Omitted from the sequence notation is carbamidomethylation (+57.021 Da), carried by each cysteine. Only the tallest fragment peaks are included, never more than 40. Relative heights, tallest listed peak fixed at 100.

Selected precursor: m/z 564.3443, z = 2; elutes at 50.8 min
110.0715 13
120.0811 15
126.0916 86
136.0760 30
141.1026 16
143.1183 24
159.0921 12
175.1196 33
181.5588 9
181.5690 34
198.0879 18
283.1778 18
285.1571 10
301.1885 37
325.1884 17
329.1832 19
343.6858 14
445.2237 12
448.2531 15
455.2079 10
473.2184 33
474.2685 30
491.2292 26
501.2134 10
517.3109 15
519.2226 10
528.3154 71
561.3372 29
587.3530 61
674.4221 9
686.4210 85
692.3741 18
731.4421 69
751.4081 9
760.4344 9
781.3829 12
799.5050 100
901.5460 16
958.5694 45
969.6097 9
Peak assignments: 175.1196 is y1 +R | 474.2685 is y4 +TPT | 587.3530 is y5 +I | 686.4210 is y6 +V | 799.5050 is y7 +I | 969.6097 is y9 +GI | 329.1832 is b4 | 198.0879 is b3-H2O | 301.1885 is a4
Sequence: GTGIIVITPTR
Conf.: very high
PTMs: none
Calculated mass: 1126.6710 Da
Backbone bonds with an ion: 6 of 10
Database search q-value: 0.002
Protein match: ATP-dependent RNA helicase HAS1 (HAS1, Q03532)
Residues: 114-124
Organism: Saccharomyces cerevisiae
Termini: one end was not made by the enzyme
Order taken from the database: G1-T2, G3-I4, T8-T10

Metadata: In terms of species, the sample is from Saccharomyces cerevisiae. Sample conditions: material: cells; medium: medium lacking leucine and uracil. Peptides were produced with trypsin as the protease. How were the spectra acquired? On Orbitrap Eclipse, using HCD.